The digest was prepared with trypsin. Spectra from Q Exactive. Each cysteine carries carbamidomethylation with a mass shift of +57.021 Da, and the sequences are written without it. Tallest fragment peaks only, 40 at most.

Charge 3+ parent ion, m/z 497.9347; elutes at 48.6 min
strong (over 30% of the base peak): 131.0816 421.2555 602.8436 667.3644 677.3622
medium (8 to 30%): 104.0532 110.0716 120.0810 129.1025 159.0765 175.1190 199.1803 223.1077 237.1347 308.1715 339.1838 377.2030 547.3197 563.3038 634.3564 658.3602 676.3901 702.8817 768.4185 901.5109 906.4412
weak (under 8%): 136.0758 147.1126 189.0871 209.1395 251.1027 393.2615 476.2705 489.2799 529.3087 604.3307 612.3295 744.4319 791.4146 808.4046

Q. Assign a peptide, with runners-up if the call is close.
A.
- SAEFRPGISGTLTR (confident, 99%)

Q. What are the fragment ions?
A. 120.0810 = F immonium, 131.0816 = a2, 159.0765 = b2, 175.1190 = y1, 529.3087 = y10^2, 547.3197 = y5, 602.8436 = y11^2, 634.3564 = y6, 658.3602 = y12-H2O^2, 667.3644 = y12^2, 702.8817 = y13^2, 901.5109 = y9

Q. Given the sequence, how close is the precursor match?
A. Error -1.3 ppm vs. calculated m/z 497.9353.